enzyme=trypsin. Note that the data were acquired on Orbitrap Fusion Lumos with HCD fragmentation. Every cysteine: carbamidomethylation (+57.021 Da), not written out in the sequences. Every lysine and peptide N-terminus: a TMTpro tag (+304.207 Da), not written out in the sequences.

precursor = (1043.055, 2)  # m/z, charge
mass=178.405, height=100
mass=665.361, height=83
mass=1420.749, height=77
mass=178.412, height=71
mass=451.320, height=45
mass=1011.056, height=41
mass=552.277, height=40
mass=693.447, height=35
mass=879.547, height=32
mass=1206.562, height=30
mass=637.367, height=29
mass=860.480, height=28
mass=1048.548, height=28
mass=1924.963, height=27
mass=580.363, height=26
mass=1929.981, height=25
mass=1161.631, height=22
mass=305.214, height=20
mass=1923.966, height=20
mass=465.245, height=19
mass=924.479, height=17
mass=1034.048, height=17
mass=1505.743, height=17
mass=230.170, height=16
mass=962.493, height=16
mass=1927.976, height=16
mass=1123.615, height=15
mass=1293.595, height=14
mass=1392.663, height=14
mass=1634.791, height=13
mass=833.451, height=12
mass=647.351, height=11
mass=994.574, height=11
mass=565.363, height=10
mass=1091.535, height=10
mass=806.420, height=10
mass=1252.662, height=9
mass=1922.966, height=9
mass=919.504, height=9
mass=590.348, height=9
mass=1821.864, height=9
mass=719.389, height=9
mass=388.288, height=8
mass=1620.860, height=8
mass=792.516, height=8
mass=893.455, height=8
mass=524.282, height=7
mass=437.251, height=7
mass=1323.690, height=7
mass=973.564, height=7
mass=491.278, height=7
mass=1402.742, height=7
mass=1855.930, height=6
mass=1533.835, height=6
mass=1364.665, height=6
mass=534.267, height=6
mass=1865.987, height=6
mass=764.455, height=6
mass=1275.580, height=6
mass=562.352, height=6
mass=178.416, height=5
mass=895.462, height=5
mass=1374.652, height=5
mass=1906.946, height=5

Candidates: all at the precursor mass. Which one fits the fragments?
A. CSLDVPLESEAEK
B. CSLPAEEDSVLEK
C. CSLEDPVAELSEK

B, CSLPAEEDSVLEK. The number of matched b and y ions is 10 for A, 23 for B and 10 for C.

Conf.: 0.99
Fragment assignments:
cleaved tag 305.21
a1 437.25
y1 451.32
b1 465.25
a2 524.28
b2-H2O 534.27
b2 552.28
y2-H2O 562.35
y2 580.36
a3 637.37
b3-H2O 647.35
b3 665.36
y3 693.45
y4 792.52
b5 833.45
y5 879.55
b6 962.49
y6 994.57
precursor-H2O++ 1034.05
b7 1091.54
y7 1123.62
b8 1206.56
y8 1252.66
b9-H2O 1275.58
b9 1293.60
y9 1323.69
a10 1364.67
b10-H2O 1374.65
b10 1392.66
y10-H2O 1402.74
y10 1420.75
b11 1505.74
y11 1533.84
y12 1620.86
b12 1634.79